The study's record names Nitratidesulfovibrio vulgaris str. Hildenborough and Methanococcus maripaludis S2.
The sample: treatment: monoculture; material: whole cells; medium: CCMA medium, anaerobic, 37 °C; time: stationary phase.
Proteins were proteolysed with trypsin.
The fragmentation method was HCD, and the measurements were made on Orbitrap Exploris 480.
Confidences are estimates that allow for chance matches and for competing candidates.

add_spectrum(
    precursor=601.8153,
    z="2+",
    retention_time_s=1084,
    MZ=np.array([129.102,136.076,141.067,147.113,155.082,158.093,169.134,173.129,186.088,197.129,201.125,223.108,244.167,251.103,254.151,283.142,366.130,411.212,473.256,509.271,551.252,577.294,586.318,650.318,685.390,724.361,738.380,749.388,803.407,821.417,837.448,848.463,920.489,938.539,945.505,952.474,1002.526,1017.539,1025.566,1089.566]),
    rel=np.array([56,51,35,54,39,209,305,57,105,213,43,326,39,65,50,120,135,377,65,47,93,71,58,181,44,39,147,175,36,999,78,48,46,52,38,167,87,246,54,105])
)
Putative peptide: NAPVPFTNGTGK, secure
Error: +5.7 ppm | Intensity explained: 57% | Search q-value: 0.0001 | From protein: Coenzyme F420:L-glutamate ligase (cofE, Q6LYQ1) | Residues: 225-236 | Order taken from the database: N1-A2, T7-G11
Peak identities: 147.11 -> y1 +K, 577.29 -> y6, 724.36 -> y7 +F, 821.42 -> y8 +P, 411.21 -> y8^2+, 920.49 -> y9 +V, 1017.54 -> y10 +P, 509.27 -> y10^2+, 186.09 -> b2 +NA, 283.14 -> b3 +P, 129.10 -> y1-18, 803.41 -> y8-18, 158.09 -> a2, 169.13 -> int PV-28, 197.13 -> int PV
Probably co-isolated: ISGPVVVAEGM[+15.9949]K (2+), giving 201.13 -> b2, 551.25 -> y5, 650.32 -> y6, 749.39 -> y7, 945.51 -> y9, 1002.53 -> y10, 1089.57 -> y11